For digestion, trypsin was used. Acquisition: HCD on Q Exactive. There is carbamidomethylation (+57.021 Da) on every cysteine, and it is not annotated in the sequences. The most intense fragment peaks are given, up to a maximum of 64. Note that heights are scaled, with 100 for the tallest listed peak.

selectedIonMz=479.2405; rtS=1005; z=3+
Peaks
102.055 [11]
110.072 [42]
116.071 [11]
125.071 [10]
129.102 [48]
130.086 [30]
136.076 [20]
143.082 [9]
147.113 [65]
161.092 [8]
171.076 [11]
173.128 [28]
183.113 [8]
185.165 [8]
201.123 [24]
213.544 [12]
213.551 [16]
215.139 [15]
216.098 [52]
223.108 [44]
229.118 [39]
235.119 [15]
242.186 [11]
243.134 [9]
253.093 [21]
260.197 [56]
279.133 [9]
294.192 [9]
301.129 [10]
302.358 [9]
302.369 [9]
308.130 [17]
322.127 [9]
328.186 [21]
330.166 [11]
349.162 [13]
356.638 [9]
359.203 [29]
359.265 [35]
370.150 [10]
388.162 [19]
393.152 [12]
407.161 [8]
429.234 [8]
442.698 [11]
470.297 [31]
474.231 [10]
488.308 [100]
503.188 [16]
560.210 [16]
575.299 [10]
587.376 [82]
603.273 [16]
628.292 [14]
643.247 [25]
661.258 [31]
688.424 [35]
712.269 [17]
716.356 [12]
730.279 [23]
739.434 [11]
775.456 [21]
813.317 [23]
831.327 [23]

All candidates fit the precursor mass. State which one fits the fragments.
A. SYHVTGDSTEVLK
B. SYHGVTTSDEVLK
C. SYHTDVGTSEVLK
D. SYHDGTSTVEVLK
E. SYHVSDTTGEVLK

D. Matched b and y ions by option: 5 for A, 5 for B, 5 for C, 12 for D and 5 for E.

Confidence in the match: 99%
Peak assignments:
102.055: imm E
110.072: imm H
129.102: y(1)-H2O
130.086: y(1)-NH3
136.076: imm Y
147.113: y(1)
173.128: int. TV-CO
183.113: int. TV-H2O
201.123: int. TV
223.108: a(2)
229.118: int. VE
242.186: y(2)-H2O
253.093: int. HD
260.197: y(2)
294.192: y(5)++
301.129: int. YH
322.127: b(6)-H2O++
328.186: int. VEV
330.166: int. TVE
359.265: y(3)
370.150: b(3)-H2O
388.162: b(3)
429.234: int. TVEV
470.297: y(4)-H2O
488.308: y(4)
503.188: b(4)
560.210: b(5)
587.376: y(5)
643.247: b(6)-H2O
661.258: b(6)
688.424: y(6)
730.279: b(7)-H2O
775.456: y(7)
831.327: b(8)-H2O
Looks chimeric with: ELLEDPSR (2+), giving b(2) 243.134, y(3) 359.203, y(4) 474.231, y(5) 603.273, y(6) 716.356